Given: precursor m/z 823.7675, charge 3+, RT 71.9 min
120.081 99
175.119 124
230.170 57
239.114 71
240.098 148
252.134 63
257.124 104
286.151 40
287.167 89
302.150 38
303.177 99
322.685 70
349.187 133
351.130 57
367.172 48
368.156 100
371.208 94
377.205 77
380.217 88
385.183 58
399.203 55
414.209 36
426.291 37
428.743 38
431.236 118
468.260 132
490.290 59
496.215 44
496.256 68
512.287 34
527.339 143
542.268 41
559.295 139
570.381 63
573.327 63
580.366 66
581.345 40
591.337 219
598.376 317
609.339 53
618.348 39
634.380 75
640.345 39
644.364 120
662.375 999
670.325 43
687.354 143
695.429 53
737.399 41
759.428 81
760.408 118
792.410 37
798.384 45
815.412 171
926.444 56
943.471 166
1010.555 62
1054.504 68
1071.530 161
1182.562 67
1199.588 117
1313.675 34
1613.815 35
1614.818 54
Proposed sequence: [TMT6plex]-M[Oxidation]LTAPPPGFLQQQQQQQQR
Match confidence: almost certain
Elemental formula: C104[13C]4H174N31[15N]O32S; Error: +0.4 ppm; Intensity explained: 77%; Cleavages seen: 16 of 18; Protein: PDZ and LIM domain protein Zasp (Zasp52, A1ZA47); Organism: Drosophila melanogaster; Order not fixed by the main ion series: P7-G8, F9-L10
Annotated peaks:
mz,ion
120.081,imm F
175.119,y_1
230.170,tag ion
252.134,int PPG
257.124,int QQ
286.151,y_2-NH3
302.150,int PGF
303.177,y_2
349.187,int PPPG
377.205,b_1
385.183,int QQQ
399.203,int PPGF
414.209,y_3-NH3
426.291,b_2-CH4SO
431.236,y_3
490.290,b_2
496.256,int PPPGF
512.287,int PPGFL
527.339,b_3-CH4SO
542.268,y_4-NH3
559.295,y_4
573.327,b_3-H2O
591.337,b_3
598.376,b_4-CH4SO
609.339,int PPPGFL
634.380,a_4
640.345,int PPGFLQ
644.364,b_4-H2O
662.375,b_4
670.325,y_5-NH3
687.354,y_5
695.429,b_5-CH4SO
759.428,b_5
798.384,y_6-NH3
815.412,y_6
926.444,y_7-NH3
943.471,y_7
1010.555,b_8
1054.504,y_8-NH3
1071.530,y_8
1182.562,y_9-NH3
1199.588,y_9
1613.815,y_13
1614.818,y_13 M+1

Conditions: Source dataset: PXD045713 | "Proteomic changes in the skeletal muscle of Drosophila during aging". The biological source of the sample is Drosophila melanogaster. Sample details: run type: fraction series; strain: w1118; material: thorax (skeletal muscle), male; mixed conditions: age 1 week and 8 weeks; fraction: 7. The digesting enzyme was trypsin. Tandem mass spectra were obtained on Orbitrap Fusion by means of HCD fragmentation.